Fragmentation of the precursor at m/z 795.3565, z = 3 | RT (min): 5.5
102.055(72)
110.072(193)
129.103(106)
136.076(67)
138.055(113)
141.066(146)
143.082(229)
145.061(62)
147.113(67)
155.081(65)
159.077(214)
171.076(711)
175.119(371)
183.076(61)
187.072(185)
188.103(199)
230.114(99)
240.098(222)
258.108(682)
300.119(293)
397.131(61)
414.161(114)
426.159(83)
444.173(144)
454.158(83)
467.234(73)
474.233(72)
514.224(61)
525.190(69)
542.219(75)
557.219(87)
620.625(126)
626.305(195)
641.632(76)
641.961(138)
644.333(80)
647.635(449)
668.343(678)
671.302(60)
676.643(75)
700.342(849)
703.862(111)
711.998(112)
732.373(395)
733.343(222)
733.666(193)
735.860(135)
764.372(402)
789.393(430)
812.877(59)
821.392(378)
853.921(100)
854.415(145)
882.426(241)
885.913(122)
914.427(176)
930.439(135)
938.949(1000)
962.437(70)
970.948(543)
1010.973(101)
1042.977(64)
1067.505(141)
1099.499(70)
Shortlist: {"GEP(+15.99)GSP(+15.99)GENGAP(+15.99)GQM(+15.99)GPRGLP(+15.99)GER": "tentative, 50%", "GEP(+15.99)GSP(+15.99)GENGAP(+15.99)GQMGP(+15.99)RGLP(+15.99)GER": "doubtful, 20%", "something unlisted": "doubtful, 30%"}
Positional isomers that this scan does not fully resolve.
Annotated peaks (top candidate): imm. E at 102.055; a2 at 159.077; y1 at 175.119; b2 at 187.072; int. P(+15.99)GS-H2O at 240.098; int. P(+15.99)GS at 258.108; b3 at 300.119; int. P(+15.99)GEN at 414.161; b5-H2O at 426.159; b5 at 444.173; y4 at 474.233; int. P(+15.99)GENGA at 542.219; b6 at 557.219; y6 at 644.333; y13-CH4SO 2+ at 668.343; y13 2+ at 700.342; y14-CH4SO 2+ at 703.862; y15-CH4SO 2+ at 732.373; y14 2+ at 735.860; y15 2+ at 764.372; y16-CH4SO 2+ at 789.393; y16-NH3 2+ at 812.877; y16 2+ at 821.392; y18-CH4SO 2+ at 882.426; y17 2+ at 885.913; y18 2+ at 914.427; y19-CH4SO 2+ at 938.949; y19-NH3 2+ at 962.437; y19 2+ at 970.948; y21-CH4SO 2+ at 1010.973; y21 2+ at 1042.977; y22-CH4SO 2+ at 1067.505; y22 2+ at 1099.499

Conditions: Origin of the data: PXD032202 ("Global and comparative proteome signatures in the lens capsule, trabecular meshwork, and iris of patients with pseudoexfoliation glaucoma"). Biological source: Homo sapiens. Experimental condition: clinical group: pseudoexfoliation glaucoma. Protein cleavage by trypsin. For these measurements the instrument was Q Exactive and fragmentation was done by HCD.